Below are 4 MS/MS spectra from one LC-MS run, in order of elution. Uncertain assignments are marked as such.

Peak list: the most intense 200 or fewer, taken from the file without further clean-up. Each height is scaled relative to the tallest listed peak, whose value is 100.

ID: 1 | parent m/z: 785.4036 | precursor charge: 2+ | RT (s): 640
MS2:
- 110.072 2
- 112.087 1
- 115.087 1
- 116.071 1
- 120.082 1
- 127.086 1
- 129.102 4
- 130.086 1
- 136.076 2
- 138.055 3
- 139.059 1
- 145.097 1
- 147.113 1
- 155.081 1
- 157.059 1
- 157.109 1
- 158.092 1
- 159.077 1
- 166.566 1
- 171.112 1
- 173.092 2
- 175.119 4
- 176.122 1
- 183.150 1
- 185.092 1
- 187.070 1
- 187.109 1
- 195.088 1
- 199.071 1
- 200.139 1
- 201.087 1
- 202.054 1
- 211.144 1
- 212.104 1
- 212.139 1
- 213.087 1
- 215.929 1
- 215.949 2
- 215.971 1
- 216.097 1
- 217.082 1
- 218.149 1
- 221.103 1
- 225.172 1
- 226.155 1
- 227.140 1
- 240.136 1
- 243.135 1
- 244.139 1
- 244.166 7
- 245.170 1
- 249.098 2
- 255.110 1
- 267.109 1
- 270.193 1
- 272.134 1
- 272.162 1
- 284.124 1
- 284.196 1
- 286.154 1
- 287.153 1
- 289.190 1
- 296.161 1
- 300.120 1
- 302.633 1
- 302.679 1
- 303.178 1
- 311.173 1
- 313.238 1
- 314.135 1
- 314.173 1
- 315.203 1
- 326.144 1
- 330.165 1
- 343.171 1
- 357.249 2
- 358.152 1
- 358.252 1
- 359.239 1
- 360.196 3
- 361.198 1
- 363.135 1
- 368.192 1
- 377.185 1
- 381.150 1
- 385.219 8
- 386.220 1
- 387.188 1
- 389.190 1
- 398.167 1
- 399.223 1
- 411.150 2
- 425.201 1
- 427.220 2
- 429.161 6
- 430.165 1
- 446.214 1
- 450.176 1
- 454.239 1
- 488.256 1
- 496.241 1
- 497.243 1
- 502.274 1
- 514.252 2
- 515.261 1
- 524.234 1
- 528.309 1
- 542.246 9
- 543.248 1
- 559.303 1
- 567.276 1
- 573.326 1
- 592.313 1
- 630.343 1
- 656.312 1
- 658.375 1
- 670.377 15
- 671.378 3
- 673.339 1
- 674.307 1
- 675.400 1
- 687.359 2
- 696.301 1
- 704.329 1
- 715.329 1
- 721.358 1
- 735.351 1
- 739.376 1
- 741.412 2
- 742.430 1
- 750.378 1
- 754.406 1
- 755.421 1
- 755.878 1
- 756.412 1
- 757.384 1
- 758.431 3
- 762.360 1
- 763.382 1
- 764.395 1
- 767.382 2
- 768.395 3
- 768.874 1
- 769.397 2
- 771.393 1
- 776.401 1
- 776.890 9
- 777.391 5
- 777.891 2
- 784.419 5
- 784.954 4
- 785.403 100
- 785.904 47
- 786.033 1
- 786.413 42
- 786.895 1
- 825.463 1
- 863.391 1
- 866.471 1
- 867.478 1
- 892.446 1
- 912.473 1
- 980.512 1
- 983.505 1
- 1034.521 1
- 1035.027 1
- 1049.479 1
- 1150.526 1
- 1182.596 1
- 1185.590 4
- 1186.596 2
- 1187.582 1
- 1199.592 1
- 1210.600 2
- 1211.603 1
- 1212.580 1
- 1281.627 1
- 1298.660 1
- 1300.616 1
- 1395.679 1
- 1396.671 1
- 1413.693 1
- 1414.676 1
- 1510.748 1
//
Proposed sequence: RLDS(-18.01)IGLENTEANR
P(correct): 0.70
Other contenders: RLDSIGLE(-18.01)NTEANR (confidence 0.15)
These differ only in where the modification sits.
Organism: Brachypodium distachyon
Labelled peaks (top candidate): 175.12: y1 +R | 360.20: y3 +AN | 704.33: y6 +NTE | 1185.59: y11 | 1300.62: y12 +D | 1413.69: y13 +L | 270.19: b2 +RL | 385.22: b3 +D | 454.24: b4 +S(-18.01) | 866.47: b8 | 980.51: b9 +N | 1210.60: b11 +TE | 1281.63: b12 +A | 1395.68: b13 +N | 157.11: y1-H2O | 158.09: y1-NH3 | 272.13: y2-NH3 | 343.17: y3-NH3 | 1396.67: y13-NH3 | 368.19: b3-NH3 | 776.40: precursor-H2O++ | 776.89: precursor-NH3++ | 785.40: precursor++ | 240.14: internal S(-18.01)IG | 284.20: internal IGL | 112.09: immonium R-NH3 | 176.12: y1 M+1 | 361.20: y3 M+1 | 386.22: b3 M+1 | 777.39: precursor-NH3++ M+1 | 777.89: precursor-NH3++ M+2 | 785.90: precursor++ M+1 | 786.41: precursor++ M+2 | 867.48: b8 M+1 | 1186.60: y11 M+1 | 1211.60: b11 M+1

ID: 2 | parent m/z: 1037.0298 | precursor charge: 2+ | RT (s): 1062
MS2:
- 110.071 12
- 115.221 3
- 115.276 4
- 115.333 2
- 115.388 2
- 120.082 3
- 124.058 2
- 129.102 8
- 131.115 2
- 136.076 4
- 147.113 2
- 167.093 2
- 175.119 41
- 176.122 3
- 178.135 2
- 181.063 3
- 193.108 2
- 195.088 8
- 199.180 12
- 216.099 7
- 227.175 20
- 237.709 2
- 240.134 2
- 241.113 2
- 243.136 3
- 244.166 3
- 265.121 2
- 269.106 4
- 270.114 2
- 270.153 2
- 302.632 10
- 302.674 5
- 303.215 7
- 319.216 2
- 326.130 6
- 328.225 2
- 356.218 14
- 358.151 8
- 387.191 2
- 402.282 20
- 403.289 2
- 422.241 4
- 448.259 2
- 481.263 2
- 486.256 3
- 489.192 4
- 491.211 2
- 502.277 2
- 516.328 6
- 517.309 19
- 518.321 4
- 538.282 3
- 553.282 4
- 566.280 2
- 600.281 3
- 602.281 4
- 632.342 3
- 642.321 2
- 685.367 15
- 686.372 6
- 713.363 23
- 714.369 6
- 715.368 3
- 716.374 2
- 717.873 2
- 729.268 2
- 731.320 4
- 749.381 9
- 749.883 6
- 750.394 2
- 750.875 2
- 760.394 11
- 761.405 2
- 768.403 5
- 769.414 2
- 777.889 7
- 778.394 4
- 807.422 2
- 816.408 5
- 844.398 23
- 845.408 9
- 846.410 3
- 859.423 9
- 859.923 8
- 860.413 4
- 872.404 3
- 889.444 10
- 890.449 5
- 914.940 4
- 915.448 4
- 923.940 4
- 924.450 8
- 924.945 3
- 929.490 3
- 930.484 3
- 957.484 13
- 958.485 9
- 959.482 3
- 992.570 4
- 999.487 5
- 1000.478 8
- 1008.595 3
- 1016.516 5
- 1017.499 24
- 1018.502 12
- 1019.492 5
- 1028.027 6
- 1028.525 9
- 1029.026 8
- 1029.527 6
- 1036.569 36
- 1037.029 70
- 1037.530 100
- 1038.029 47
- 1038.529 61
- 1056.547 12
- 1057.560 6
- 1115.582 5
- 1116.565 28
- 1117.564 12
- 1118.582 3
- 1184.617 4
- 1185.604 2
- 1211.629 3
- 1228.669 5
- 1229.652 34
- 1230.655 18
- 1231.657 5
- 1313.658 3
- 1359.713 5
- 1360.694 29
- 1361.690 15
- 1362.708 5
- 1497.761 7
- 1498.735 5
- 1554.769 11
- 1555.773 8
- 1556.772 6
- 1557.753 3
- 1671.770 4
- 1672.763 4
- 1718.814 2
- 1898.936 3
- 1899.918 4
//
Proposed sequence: LLEYGHMLVQEQDN(+0.98)VKR
P(correct): 0.99
Other contenders: nothing close
PTMs: deamidation on N14; Mass error: +4.3 ppm; Intensity explained: 79%; Organism: Brachypodium distachyon
Labelled peaks: 175.12: y1 +R | 303.22: y2 +K | 402.28: y3 +V | 517.31: y4 +N(+0.98) | 632.34: y5 +D | 760.39: y6 +Q | 889.44: y7 +E | 1017.50: y8 +Q | 1116.57: y9 +V | 1229.65: y10 +L | 1360.69: y11 +M | 1497.76: y12 +H | 749.38: y12++ | 1554.77: y13 +G | 777.89: y13++ | 859.42: y14++ +Y | 923.94: y15++ +E | 227.18: b2 +LL | 356.22: b3 +E | 713.36: b6 +YGH | 844.40: b7 +M | 957.48: b8 +L | 1056.55: b9 +V | 1184.62: b10 +Q | 1313.66: b11 +E | 1671.77: b14 +QDN(+0.98) | 1898.94: b16 +VK | 872.40: y7-NH3 | 999.49: y8-H2O | 1000.48: y8-NH3 | 1211.63: y10-H2O | 914.94: y15-H2O++ | 199.18: a2 | 328.23: a3 | 685.37: a6 | 816.41: a7 | 929.49: a8 | 1028.03: precursor-H2O++ | 1028.53: precursor-NH3++ | 1037.03: precursor++ | 167.09: internal GH-CO | 195.09: internal GH | 241.11: internal HM-CO | 243.14: internal LE | 269.11: internal HM | 326.13: internal GHM | 358.15: internal YGH | 481.26: internal HMLV | 489.19: internal YGHM | 110.07: immonium H | 136.08: immonium Y | 176.12: y1 M+1 | 403.29: y3 M+1 | 686.37: a6 M+1 | 714.37: b6 M+1 | 715.37: b6 M+2 | 716.37: b6 M+3 | 749.88: y12++ M+1 | 778.39: y13++ M+1 | 845.41: b7 M+1 | 846.41: b7 M+2 | 859.92: y14++ M+1 | 890.45: y7 M+1 | 915.45: y15-H2O++ M+1 | 958.49: b8 M+1 | 959.48: b8 M+2 | 1018.50: y8 M+1 | 1029.03: precursor-NH3++ M+1 | 1029.53: precursor-NH3++ M+2 | 1037.53: precursor++ M+1 | 1038.03: precursor++ M+2 | 1038.53: precursor++ M+3 | 1117.56: y9 M+1 | 1230.66: y10 M+1 | 1231.66: y10 M+2 | 1361.69: y11 M+1 | 1555.77: y13 M+1 | 1556.77: y13 M+2 | 1672.76: b14 M+1

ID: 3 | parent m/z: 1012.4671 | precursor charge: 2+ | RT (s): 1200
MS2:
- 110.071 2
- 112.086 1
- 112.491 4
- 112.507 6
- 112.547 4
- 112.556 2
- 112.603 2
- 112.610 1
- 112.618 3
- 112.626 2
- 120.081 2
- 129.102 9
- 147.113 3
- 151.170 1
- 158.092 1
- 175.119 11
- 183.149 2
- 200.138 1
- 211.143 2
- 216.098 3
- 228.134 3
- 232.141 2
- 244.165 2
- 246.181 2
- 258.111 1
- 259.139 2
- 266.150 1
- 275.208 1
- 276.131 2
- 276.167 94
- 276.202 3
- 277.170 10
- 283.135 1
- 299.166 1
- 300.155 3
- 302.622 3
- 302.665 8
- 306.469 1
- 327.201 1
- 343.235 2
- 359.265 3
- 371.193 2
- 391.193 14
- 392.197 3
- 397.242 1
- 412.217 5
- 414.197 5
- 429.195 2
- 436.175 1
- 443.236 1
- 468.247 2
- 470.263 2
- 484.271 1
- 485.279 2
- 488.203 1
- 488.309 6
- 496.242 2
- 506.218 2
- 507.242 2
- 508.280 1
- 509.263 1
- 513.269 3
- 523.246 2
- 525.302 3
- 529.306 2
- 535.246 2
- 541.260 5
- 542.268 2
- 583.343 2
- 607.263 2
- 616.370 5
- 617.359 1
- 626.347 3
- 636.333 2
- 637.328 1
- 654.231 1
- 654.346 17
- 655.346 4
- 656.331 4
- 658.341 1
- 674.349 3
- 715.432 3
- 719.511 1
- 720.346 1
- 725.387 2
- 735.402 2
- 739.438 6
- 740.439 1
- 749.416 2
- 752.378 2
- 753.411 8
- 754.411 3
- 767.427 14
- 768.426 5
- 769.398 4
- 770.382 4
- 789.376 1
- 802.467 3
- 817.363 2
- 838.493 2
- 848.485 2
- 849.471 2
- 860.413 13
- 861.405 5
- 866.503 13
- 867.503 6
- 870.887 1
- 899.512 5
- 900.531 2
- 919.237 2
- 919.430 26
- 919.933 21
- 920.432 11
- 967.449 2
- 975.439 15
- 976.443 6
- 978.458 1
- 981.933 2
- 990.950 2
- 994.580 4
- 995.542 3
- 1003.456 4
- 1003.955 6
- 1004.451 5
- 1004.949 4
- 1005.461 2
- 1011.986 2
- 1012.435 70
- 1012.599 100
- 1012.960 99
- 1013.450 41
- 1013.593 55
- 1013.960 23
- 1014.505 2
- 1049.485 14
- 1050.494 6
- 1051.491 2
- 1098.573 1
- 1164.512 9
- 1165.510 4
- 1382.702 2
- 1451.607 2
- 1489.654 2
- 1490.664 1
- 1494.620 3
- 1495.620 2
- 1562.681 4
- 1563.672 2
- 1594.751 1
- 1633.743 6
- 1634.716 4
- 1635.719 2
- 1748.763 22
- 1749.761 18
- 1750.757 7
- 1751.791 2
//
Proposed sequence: no confident match

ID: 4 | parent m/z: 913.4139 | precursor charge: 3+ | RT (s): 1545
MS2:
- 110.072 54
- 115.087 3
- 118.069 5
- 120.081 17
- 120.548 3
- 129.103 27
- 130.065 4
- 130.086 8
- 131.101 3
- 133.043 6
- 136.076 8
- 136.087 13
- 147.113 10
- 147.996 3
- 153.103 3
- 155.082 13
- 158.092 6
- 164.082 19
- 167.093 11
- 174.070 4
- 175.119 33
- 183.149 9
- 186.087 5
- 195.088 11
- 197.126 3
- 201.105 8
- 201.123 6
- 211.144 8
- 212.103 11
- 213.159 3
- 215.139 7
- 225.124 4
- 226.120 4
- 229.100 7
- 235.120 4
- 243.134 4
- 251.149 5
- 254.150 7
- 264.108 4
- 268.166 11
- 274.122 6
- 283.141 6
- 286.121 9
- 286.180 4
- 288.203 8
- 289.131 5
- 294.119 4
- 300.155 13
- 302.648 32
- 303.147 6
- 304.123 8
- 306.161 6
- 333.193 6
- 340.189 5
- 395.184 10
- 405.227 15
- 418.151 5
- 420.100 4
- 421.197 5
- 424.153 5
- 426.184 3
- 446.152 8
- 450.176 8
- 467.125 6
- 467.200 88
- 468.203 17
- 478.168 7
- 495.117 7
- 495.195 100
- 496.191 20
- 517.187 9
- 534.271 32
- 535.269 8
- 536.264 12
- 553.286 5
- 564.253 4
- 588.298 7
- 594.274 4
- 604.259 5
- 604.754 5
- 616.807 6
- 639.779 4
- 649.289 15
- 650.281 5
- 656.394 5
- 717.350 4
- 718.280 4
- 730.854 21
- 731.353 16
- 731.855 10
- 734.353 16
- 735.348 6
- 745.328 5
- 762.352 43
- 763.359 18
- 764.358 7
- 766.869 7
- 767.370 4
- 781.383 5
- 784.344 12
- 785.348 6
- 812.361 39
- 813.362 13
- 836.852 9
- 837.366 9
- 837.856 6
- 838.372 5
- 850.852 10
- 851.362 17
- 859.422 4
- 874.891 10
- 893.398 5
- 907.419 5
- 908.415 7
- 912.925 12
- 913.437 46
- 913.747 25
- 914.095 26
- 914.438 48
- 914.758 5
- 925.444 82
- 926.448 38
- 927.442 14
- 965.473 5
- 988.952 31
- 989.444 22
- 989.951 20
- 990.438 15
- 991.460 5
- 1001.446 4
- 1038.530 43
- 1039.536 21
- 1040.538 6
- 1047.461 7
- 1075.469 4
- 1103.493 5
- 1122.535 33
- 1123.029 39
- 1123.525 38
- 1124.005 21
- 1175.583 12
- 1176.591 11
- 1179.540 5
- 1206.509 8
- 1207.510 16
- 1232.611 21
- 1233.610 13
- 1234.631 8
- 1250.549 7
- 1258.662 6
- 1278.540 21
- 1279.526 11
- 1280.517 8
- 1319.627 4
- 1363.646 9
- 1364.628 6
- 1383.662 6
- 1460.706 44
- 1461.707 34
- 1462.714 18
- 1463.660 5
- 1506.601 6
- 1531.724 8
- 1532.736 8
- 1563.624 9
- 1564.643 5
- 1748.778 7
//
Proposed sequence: ANS(+27.99)GHPGLPMGC(+57.02)APMGHILYDEVMR
P(correct): 0.85
Other contenders: nothing close
PTMs: formylation on S3 and carbamidomethylation on C12; Mass error: -1.3 ppm; Intensity explained: 63%; Organism: Brachypodium distachyon
Labelled peaks: 175.12: y1 +R | 306.16: y2 +M | 405.23: y3 +V | 534.27: y4 +E | 649.29: y5 +D | 812.36: y6 +Y | 925.44: y7 +L | 1038.53: y8 +I | 1175.58: y9 +H | 588.30: y9++ | 1232.61: y10 +G | 616.81: y10++ | 1363.65: y11 +M | 1460.71: y12 +P | 730.85: y12++ | 1531.72: y13 +A | 1748.78: y15 +GC(+57.02) | 874.89: y15++ | 988.95: y17++ +PM | 1122.54: y20++ +PGL | 186.09: b2 +AN | 495.20: b5 +S(+27.99)GH | 762.35: b8 +PGL | 859.42: b9 +P | 1047.46: b11 +MG | 1207.51: b12 +C(+57.02) | 604.26: b12++ | 1278.54: b13 +A | 639.78: b13++ | 1506.60: b15 +PM | 1563.62: b16 +G | 850.85: b17++ +H | 289.13: y2-NH3 | 908.42: y7-NH3 | 837.37: y14-H2O++ | 478.17: b5-NH3 | 745.33: b8-NH3 | 421.20: b9-H2O++ | 158.09: a2 | 467.20: a5 | 734.35: a8 | 907.42: precursor-H2O+++ | 155.08: internal PG | 167.09: internal GH-CO | 183.15: internal LP-CO | 195.09: internal GH | 201.11: internal PM-CO | 211.14: internal LP | 229.10: internal PM | 235.12: internal HP | 251.15: internal HI | 268.17: internal PGL | 286.12: internal PMG | 446.15: internal PMGC(+57.02) | 517.19: internal PMGC(+57.02)A | 536.26: internal PMGHI | 110.07: immonium H | 133.04: immonium C(cam) | 136.08: immonium Y | 468.20: a5 M+1 | 535.27: y4 M+1 | 731.35: y12++ M+1 | 731.86: y12++ M+2 | 763.36: b8 M+1 | 764.36: b8 M+2 | 813.36: y6 M+1 | 926.45: y7 M+1 | 1039.54: y8 M+1 | 1040.54: y8 M+2 | 1123.03: y20++ M+1 | 1123.53: y20++ M+2 | 1176.59: y9 M+1 | 1233.61: y10 M+1 | 1461.71: y12 M+1 | 1462.71: y12 M+2 | 1532.74: y13 M+1

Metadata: The specimen is from Brachypodium distachyon. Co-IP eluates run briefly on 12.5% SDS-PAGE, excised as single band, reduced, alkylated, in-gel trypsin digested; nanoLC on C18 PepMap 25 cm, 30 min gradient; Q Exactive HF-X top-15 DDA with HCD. Sample details: material: leaf; health: healthy; extract: co-immunoprecipitation eluate, in-gel trypsin digest. For digestion, trypsin was used. Fragmentation type: HCD.